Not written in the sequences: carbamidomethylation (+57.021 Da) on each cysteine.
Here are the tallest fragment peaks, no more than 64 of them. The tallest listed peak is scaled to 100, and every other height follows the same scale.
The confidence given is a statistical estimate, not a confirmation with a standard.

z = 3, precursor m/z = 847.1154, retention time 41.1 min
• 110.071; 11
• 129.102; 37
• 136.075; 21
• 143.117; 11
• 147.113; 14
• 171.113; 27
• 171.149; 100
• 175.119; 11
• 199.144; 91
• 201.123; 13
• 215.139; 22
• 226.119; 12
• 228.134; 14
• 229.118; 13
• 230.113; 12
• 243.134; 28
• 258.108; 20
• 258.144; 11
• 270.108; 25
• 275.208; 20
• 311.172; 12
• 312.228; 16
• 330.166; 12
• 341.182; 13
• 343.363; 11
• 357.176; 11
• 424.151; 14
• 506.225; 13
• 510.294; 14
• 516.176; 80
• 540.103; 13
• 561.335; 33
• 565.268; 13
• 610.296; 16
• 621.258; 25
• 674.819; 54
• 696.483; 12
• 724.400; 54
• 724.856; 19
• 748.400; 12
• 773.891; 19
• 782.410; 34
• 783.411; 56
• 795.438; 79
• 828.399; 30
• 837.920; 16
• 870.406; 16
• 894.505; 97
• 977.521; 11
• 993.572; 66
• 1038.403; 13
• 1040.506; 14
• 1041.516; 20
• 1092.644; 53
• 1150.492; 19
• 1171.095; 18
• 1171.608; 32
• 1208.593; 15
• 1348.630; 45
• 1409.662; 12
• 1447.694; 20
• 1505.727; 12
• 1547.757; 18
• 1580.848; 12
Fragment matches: 147.113: y(1) +K | 275.208: y(2) +K | 561.335: y(5) +GTQ | 724.400: y(6) +Y | 795.438: y(7) +A | 894.505: y(8) +V | 993.572: y(9) +V | 1092.644: y(10) +V | 1580.848: y(14) | 1171.095: y(21)²⁺ | 199.144: b(2) +VV | 312.228: b(3) +L | 610.296: b(11)²⁺ | 1348.630: b(12) +E | 674.819: b(12)²⁺ | 1447.694: b(13) +V | 773.891: b(14)²⁺ +V | 129.102: y(1)-H2O | 782.410: y(14)-NH3²⁺ | 1041.516: y(19)-NH3²⁺ | 510.294: b(5)-H2O | 171.149: a(2) | 143.117: int(VA-CO) | 171.113: int(VA) | 201.123: int(EV-CO) | 215.139: int(LE-CO) | 229.118: int(EV) | 230.113: int(TQ) | 243.134: int(LE) | 330.166: int(LES) | 136.075: Y immonium
Proposed sequence: VVLESDSKTMEEVVVVAYGTQKK
Posterior probability: 99%
Mods: none | Calculated monoisotopic mass: 2538.3251 Da | Precursor mass error: -0.3 ppm | Share of listed intensity explained: 63% | Bonds covered: 13 of 22 | Order taken from the database: E4-T9, M10-E11, G19-Q21

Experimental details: Organism(s): Prevotella intermedia ATCC 25611 = DSM 20706. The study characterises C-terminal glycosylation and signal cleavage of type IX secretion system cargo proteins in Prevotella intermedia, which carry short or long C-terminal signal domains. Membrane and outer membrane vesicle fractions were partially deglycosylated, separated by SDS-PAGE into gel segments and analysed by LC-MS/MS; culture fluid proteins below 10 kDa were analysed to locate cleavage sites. The sample: strain: ATCC 25611; medium: brain-heart infusion and tryptic soy broth with hemin, vitamin K and cysteine; time: 24 h growth. The proteins had been digested by trypsin. MS used: Orbitrap Fusion Lumos.